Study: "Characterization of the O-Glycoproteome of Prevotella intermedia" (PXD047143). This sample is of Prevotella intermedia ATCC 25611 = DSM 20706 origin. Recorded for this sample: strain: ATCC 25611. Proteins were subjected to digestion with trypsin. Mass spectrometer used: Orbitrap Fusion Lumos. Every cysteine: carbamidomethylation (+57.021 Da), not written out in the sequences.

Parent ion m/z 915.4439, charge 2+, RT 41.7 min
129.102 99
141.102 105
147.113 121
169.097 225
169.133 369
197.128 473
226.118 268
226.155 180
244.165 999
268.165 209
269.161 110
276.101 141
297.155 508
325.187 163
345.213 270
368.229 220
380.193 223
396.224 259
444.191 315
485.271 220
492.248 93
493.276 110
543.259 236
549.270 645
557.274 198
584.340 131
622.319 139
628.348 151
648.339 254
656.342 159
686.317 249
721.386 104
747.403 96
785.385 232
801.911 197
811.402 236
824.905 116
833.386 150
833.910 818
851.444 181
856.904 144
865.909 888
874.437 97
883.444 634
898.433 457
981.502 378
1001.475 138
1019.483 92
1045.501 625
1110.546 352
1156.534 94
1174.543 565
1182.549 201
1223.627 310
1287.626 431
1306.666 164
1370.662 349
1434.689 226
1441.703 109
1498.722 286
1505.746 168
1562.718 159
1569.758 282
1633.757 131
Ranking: {"VPAGAM(ox)LEFSYVGM(ox)TPK": 0.99}
Modified residues: oxidation on M6 and oxidation on M14
Elemental formula: C82H128N18O25S2
Theoretical neutral mass: 1828.8739 Da
Cleavages seen: 16 of 16
Stretches of unproven order: none
Assigned peaks:
129.102 99 y1-H2O
141.102 105 internal PA-CO
147.113 121 y1
169.097 225 internal PA
169.133 369 a2
197.128 473 b2
226.118 268 internal PAG
226.155 180 y2-H2O
244.165 999 y2
268.165 209 b3
269.161 110 ?
276.101 141 internal GAM(ox)
297.155 508 internal PAGA
325.187 163 b4
345.213 270 y3
368.229 220 a5
380.193 223 ?
396.224 259 b5
444.191 315 internal PAGAM(ox)
485.271 220 y5-CH4SO
492.248 93 y4
493.276 110 ?
543.259 236 b6
549.270 645 y5
557.274 198 internal PAGAM(ox)L
584.340 131 y6-CH4SO
622.319 139 ?
628.348 151 a7
648.339 254 y6
656.342 159 b7
686.317 249 ?
721.386 104 b8-CH4SO
747.403 96 y7-CH4SO
785.385 232 b8
801.911 197 ?
811.402 236 y7
824.905 116 ?
833.386 150 ?
833.910 818 y16-CH4SO++
851.444 181 ?
856.904 144 y16-H2O++
865.909 888 y16++
874.437 97 ?
883.444 634 parent-CH4SO++
898.433 457 y8
981.502 378 y9-CH4SO
1001.475 138 b10-H2O
1019.483 92 b10
1045.501 625 y9
1110.546 352 y10-CH4SO
1156.534 94 y10-H2O
1174.543 565 y10
1182.549 201 b11
1223.627 310 y11-CH4SO
1287.626 431 y11
1306.666 164 ?
1370.662 349 y12-CH4SO
1434.689 226 ?
1441.703 109 y13-CH4SO
1498.722 286 y14-CH4SO
1505.746 168 ?
1562.718 159 y14
1569.758 282 y15-CH4SO
1633.757 131 y15